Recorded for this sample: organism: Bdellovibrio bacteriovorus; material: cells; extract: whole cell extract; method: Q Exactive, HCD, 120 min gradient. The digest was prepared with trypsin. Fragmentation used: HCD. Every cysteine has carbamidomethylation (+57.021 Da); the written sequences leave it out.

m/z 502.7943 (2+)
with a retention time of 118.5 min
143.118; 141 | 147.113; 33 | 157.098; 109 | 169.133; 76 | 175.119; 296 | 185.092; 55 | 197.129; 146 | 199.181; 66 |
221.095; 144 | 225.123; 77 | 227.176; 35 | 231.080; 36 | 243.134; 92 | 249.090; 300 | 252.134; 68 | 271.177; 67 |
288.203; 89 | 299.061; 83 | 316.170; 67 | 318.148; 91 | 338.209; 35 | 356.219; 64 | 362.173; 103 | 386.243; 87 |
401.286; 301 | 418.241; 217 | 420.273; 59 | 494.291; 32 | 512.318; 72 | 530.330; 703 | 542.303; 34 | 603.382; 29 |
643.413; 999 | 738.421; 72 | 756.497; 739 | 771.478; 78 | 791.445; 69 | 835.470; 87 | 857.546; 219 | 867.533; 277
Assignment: M[+15.9949]TLLELIR (99%)
Chemical formula: C44H81N11O13S; Calculated monoisotopic mass: 1003.5736 Da; Matched intensity: 72%; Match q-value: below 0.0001; Observed mass: 1003.574 Da
Matched peaks:
143.118; 141 = ? | 147.113; 33 = ? | 157.098; 109 = ? | 169.133; 76 = ? | 175.119; 296 = y1 | 185.092; 55 = b2-CH4SO | 197.129; 146 = ? | 199.181; 66 = int LL-CO |
221.095; 144 = a2 | 225.123; 77 = int LE-H2O | 227.176; 35 = int LL | 231.080; 36 = b2-H2O | 243.134; 92 = int LE | 249.090; 300 = b2 | 252.134; 68 = ? | 271.177; 67 = y2-NH3 |
288.203; 89 = y2 | 299.061; 83 = ? | 316.170; 67 = ? | 318.148; 91 = ? | 338.209; 35 = int LLE-H2O | 356.219; 64 = int LLE | 362.173; 103 = b3 | 386.243; 87 = ? |
401.286; 301 = y3 | 418.241; 217 = ? | 420.273; 59 = y7-H2O++ | 494.291; 32 = ? | 512.318; 72 = y4-H2O | 530.330; 703 = y4 | 542.303; 34 = ? | 603.382; 29 = ? |
643.413; 999 = y5 | 738.421; 72 = ? | 756.497; 739 = y6 | 771.478; 78 = ? | 791.445; 69 = ? | 835.470; 87 = ? | 857.546; 219 = y7 | 867.533; 277 = ?